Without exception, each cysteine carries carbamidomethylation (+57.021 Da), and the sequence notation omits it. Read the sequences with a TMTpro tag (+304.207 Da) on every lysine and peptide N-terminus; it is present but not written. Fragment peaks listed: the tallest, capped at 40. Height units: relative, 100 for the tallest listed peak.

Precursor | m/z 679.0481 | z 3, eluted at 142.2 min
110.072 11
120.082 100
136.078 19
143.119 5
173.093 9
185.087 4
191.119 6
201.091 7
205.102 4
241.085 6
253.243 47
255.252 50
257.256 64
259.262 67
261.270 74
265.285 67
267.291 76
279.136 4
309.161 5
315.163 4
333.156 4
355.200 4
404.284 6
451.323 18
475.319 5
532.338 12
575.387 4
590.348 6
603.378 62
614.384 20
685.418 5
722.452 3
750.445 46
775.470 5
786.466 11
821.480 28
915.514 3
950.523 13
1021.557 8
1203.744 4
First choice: VAGAFAEAVETAYK (0.99)
PTMs: only the fixed ones | Chemical formula: C81[13C]14H149N17[15N]4O27 | Calculated monoisotopic mass: 2034.1283 Da | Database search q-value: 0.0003 | Order not shown by the fragments: none
Peak identities: 120.08 is immonium F, 136.08 is immonium Y, 404.28 is b1, 451.32 is y1, 475.32 is b2, 532.34 is b3, 603.38 is b4, 614.38 is y2, 685.42 is y3, 722.45 is a5, 750.45 is b5, 786.47 is y4, 821.48 is b6, 915.51 is y5, 950.52 is b7, 1021.56 is b8

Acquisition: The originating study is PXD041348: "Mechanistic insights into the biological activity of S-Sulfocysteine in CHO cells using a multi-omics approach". Species of origin: Cricetulus griseus. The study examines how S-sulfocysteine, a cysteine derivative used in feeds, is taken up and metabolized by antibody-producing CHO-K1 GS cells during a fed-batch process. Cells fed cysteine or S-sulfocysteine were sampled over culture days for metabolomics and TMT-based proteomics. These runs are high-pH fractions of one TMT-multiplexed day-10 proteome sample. Recorded for this sample: run type: fraction series; strain: CHO-K1 GS; material: cells; extract: tryptic peptides, high pH reversed-phase fraction; fraction: fraction 3. Enzyme: trypsin. These spectra were measured on timsTOF Pro.